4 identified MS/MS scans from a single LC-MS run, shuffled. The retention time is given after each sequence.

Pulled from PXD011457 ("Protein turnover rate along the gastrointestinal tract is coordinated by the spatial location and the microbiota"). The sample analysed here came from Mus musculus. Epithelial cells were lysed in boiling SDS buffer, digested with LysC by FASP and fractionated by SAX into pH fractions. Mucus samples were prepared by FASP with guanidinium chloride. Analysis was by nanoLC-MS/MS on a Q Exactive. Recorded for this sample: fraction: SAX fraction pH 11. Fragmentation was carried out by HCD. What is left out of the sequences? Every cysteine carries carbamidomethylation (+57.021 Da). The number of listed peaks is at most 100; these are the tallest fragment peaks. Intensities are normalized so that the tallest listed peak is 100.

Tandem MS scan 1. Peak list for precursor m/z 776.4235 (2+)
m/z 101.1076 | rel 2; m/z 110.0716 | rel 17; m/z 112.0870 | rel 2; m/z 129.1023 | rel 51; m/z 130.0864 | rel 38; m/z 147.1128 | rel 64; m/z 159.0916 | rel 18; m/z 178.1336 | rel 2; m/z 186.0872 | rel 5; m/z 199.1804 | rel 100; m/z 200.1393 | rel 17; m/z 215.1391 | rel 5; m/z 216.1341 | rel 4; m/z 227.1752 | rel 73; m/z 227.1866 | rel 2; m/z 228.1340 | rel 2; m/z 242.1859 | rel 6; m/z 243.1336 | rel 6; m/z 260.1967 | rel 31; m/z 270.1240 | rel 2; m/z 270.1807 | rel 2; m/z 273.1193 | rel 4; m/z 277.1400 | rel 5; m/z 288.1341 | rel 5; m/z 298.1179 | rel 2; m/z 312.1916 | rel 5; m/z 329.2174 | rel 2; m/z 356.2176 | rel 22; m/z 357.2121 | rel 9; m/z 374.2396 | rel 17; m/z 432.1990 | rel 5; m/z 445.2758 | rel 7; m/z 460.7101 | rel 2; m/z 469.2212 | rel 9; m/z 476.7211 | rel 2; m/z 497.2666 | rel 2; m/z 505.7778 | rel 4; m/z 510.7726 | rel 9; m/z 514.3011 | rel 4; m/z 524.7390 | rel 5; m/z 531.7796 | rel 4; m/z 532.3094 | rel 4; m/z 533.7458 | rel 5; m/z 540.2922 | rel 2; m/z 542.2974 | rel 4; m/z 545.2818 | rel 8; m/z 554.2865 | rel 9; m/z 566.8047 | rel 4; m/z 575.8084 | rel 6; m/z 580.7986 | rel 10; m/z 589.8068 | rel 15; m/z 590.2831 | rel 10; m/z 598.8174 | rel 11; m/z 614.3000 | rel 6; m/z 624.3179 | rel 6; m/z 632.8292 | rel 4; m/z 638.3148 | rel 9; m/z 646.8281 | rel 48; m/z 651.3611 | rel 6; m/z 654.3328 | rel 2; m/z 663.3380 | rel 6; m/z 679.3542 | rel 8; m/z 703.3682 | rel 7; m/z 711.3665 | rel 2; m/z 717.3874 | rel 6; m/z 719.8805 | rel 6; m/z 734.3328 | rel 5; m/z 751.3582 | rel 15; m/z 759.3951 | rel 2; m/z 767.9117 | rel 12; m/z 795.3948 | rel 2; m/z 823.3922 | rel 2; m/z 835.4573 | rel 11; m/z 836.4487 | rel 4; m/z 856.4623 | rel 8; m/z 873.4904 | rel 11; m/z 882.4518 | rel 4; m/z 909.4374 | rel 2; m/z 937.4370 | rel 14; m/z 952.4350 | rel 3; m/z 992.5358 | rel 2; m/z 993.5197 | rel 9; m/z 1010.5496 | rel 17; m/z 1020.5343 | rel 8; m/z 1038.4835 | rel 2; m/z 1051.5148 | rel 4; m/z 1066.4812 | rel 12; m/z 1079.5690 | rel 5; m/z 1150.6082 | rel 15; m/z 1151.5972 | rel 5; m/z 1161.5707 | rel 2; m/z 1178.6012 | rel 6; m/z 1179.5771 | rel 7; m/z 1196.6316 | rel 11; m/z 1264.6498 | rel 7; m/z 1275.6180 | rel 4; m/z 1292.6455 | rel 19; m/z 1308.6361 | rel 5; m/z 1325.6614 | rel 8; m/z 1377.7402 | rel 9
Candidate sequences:
1. LLEWHRANSANLK	very strong
Fragment matches: 199.1804 is a2, 227.1752 is b2, 147.1128 is y1, 129.1023 is y1-18, 646.8281 is b11^2, 130.0864 is y1-17, 260.1967 is y2, 356.2176 is b3, 1292.6455 is b11, 159.0916 is imm. W, 200.1393 is int. NL-28, 1010.5496 is y9, 110.0716 is imm. H, 374.2396 is y3, 589.8068 is b10^2, 1150.6082 is a10, 767.9117 is parent-17^2, 835.4573 is b6, 1196.6316 is y10, 598.8174 is y10^2, 873.4904 is y8, 580.7986 is b10-18^2, 993.5197 is y9-17, 357.2121 is y3-17, 554.2865 is b9^2, 638.3148 is b11-17^2, 510.7726 is b8^2, 545.2818 is b9-18^2, 679.3542 is b5, 1020.5343 is b8, 1325.6614 is y11, 856.4623 is y8-17, 703.3682 is b12^2, 445.2758 is y4, 1264.6498 is a11, 717.3874 is y7, 1178.6012 is b10, 651.3611 is a5, 242.1859 is y2-18, 243.1336 is int. LE, 719.8805 is y12^2, 663.3380 is y11^2, 186.0872 is int. AN, 1308.6361 is y11-17, 215.1391 is int. LE-28, 542.2974 is b4, 1275.6180 is b11-17, 273.1193 is int. ANS, 505.7778 is y9^2, 514.3011 is y5-18, 532.3094 is y5, 228.1340 is int. NL, 654.3328 is y11-18^2, 497.2666 is y9-17^2, 101.1076 is imm. K, 992.5358 is y9-18, 711.3665 is y12-17^2, 1161.5707 is b10-17, 112.0870 is imm. R-17
Recorded at 43.7 min

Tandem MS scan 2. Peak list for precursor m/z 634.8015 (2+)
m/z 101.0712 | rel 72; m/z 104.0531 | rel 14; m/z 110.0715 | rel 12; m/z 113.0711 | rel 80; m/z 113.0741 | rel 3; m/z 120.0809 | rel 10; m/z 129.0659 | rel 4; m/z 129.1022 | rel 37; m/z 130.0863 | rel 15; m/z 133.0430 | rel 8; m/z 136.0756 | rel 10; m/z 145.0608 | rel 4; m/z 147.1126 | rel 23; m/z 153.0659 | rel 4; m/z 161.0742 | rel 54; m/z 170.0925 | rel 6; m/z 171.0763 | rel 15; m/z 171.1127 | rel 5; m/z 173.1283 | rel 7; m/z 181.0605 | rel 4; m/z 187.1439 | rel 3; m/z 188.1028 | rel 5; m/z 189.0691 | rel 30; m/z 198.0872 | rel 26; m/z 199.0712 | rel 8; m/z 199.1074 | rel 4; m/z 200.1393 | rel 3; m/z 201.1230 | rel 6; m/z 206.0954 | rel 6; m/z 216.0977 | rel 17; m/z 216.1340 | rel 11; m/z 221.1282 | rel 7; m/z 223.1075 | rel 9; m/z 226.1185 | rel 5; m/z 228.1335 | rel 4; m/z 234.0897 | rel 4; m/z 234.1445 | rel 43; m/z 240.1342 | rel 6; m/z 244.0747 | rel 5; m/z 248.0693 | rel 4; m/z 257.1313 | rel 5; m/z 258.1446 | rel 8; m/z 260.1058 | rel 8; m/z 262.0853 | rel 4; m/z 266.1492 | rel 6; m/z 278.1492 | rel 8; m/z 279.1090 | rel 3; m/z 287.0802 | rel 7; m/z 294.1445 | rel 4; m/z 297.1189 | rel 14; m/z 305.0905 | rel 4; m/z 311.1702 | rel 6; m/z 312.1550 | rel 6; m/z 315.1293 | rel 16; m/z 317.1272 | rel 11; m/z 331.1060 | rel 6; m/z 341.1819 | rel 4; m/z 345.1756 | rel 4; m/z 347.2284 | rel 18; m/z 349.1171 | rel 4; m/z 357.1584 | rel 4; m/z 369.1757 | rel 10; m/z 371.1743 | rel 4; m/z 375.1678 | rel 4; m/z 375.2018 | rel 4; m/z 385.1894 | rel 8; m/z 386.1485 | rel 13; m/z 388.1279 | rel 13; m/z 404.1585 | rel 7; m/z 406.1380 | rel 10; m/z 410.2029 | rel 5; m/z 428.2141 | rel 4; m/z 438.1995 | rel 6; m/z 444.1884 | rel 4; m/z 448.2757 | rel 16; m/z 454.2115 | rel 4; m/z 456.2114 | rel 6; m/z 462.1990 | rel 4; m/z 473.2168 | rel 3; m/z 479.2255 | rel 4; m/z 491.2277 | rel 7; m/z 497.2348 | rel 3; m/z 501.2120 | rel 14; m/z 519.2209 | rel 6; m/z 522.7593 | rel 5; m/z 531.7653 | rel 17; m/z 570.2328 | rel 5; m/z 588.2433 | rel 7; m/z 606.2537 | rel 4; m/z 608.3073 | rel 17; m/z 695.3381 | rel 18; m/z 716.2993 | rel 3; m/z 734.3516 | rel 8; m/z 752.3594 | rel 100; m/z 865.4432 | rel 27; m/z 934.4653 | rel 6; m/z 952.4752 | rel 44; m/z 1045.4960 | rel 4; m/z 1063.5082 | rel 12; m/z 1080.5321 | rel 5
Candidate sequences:
1. GMQSLGSCTISK	very strong
Fragment matches: 752.3594 is y7, 101.0712 is imm. Q, 161.0742 is a2, 952.4752 is y9, 234.1445 is y2, 129.1022 is y1-18, 189.0691 is b2, 865.4432 is y8, 198.0872 is int. QS-18, 147.1126 is y1, 347.2284 is y3, 695.3381 is y6, 608.3073 is y5, 531.7653 is y10-18^2, 216.0977 is int. QS, 448.2757 is y4, 130.0863 is y1-17, 104.0531 is imm. M, 386.1485 is b4-18, 1063.5082 is y10-17, 317.1272 is b3, 216.1340 is y2-18, 406.1380 is int. GSCT, 133.0430 is imm. C(cam), 734.3516 is y7-18, 260.1058 is int. MQ, 258.1446 is int. SLG, 173.1283 is int. SL-28, 404.1585 is b4, 287.0802 is int. GSC-18, 201.1230 is int. SL, 240.1342 is int. SLG-18, 934.4653 is y9-18, 331.1060 is int. SCT-18, 244.0747 is int. CT-18, 188.1028 is int. QS-28, 1080.5321 is y10, 171.1127 is int. LG, 357.1584 is int. CTI-18, 375.1678 is int. CTI, 349.1171 is int. SCT, 305.0905 is int. GSC, 345.1756 is int. SLGS, 145.0608 is int. GS, 262.0853 is int. CT, 462.1990 is int. SCTI, 248.0693 is int. SC, 234.0897 is int. CT-28
Recorded at 43.4 min

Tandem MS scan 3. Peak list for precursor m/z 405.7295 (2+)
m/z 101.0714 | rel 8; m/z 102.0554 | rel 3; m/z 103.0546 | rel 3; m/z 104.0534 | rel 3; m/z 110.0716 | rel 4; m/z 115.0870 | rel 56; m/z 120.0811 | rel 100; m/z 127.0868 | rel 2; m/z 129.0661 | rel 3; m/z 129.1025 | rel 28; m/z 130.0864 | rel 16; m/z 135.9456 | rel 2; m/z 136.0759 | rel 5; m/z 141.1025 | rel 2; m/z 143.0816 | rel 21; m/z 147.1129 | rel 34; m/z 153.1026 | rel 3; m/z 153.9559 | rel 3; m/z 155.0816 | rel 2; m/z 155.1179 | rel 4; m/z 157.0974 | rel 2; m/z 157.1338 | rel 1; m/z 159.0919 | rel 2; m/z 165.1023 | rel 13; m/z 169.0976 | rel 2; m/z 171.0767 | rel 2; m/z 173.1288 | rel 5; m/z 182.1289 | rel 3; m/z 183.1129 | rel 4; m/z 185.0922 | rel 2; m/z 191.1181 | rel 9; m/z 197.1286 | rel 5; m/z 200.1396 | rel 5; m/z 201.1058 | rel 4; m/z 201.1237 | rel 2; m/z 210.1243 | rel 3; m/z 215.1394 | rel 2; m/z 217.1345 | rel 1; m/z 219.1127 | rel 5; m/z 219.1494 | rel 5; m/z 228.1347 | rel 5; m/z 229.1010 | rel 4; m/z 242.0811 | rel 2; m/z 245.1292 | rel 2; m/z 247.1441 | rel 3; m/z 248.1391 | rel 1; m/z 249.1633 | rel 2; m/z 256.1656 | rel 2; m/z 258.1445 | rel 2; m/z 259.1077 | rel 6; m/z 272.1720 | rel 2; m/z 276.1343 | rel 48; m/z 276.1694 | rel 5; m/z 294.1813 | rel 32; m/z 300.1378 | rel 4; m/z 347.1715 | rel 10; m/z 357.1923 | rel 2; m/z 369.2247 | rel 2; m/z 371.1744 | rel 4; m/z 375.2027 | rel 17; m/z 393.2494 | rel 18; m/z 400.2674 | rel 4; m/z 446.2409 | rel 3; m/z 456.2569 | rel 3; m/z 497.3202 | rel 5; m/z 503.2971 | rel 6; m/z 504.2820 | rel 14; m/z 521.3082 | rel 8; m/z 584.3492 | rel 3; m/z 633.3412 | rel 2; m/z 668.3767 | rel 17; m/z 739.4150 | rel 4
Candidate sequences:
1. AAFQVFK	very strong
Fragment matches: 120.0811 is imm. F, 115.0870 is a2, 276.1343 is int. FQ, 147.1129 is y1, 294.1813 is y2, 129.1025 is y1-18, 143.0816 is b2, 393.2494 is y3, 375.2027 is int. FQV, 668.3767 is y5, 130.0864 is y1-17, 504.2820 is y4-17, 347.1715 is int. AFQ, 191.1181 is int. AF-28, 101.0714 is imm. Q, 521.3082 is y4, 503.2971 is y4-18, 200.1396 is int. QV-28, 219.1127 is int. AF, 219.1494 is int. VF-28, 276.1694 is y2-18, 228.1347 is int. QV, 739.4150 is y6, 247.1441 is int. VF, 446.2409 is int. AFQV, 248.1391 is int. FQ-28
Recorded at 57.8 min

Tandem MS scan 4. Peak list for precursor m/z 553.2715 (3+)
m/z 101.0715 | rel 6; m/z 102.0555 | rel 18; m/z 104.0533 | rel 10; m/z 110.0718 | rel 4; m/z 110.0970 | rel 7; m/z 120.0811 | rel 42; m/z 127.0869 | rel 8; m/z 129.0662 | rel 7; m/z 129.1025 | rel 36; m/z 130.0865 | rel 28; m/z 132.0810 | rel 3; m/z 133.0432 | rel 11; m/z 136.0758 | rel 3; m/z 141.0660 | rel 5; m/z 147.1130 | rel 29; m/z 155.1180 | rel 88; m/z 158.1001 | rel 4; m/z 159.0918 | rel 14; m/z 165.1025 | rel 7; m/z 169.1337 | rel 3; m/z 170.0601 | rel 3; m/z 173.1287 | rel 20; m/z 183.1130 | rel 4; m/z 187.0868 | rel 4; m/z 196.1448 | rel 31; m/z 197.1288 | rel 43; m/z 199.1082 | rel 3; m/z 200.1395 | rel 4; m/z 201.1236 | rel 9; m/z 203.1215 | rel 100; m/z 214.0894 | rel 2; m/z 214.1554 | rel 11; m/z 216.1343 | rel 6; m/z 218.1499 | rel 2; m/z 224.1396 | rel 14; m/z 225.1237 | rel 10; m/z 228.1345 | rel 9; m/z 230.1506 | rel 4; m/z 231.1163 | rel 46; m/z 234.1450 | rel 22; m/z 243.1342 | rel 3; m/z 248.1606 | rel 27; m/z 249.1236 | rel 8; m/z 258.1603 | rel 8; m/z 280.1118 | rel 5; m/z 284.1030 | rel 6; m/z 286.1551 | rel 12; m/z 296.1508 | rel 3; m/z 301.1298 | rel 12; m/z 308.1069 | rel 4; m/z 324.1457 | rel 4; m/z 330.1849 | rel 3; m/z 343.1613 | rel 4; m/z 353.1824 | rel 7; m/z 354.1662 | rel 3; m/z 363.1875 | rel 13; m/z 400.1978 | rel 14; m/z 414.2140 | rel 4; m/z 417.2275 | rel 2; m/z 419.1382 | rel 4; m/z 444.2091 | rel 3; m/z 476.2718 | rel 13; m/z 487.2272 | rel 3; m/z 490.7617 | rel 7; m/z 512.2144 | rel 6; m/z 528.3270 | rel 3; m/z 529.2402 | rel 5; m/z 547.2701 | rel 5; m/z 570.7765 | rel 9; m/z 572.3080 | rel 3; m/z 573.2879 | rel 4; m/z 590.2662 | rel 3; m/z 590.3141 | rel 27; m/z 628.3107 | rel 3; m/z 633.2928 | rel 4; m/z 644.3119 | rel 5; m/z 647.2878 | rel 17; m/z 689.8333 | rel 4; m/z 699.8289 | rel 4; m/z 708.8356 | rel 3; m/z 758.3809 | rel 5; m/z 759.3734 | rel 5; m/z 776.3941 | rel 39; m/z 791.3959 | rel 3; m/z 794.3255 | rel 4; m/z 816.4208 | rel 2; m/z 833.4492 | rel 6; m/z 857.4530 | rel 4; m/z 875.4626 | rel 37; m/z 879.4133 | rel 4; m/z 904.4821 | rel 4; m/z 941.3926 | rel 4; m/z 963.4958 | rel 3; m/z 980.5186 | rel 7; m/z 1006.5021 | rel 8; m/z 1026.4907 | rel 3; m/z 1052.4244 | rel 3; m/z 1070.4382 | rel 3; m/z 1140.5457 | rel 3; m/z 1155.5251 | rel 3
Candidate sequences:
1. QLEFCFSRENLSK	very strong
Fragment matches: 120.0811 is imm. F, 129.1025 is y1-18, 147.1130 is y1, 130.0865 is y1-17, 590.3141 is y5, 234.1450 is y2, 102.0555 is imm. E, 647.2878 is b10-18^2, 224.1396 is b2-18, 133.0432 is imm. C(cam), 214.1554 is a2, 225.1237 is b2-17, 570.7765 is y9^2, 490.7617 is y8^2, 353.1824 is b3-18, 980.5186 is y8, 216.1343 is y2-18, 833.4492 is y7, 101.0715 is a1, 644.3119 is y10^2, 547.2701 is parent-18^3, 573.2879 is y5-17, 699.8289 is y11-18^2, 354.1662 is b3-17, 444.2091 is int. ENLS, 487.2272 is int. SREN, 1140.5457 is y9, 572.3080 is y5-18, 590.2662 is b9-18^2, 963.4958 is y8-17, 708.8356 is y11^2, 417.2275 is y7^2, 816.4208 is y7-17
Probable co-eluting peptide: VMVWNLDTK (2+), giving 231.1163 is b2, 248.1606 is y2, 330.1849 is b3, 363.1875 is y3, 476.2718 is y4, 776.3941 is y6, 875.4626 is y7, 1006.5021 is y8
Recorded at 85.3 min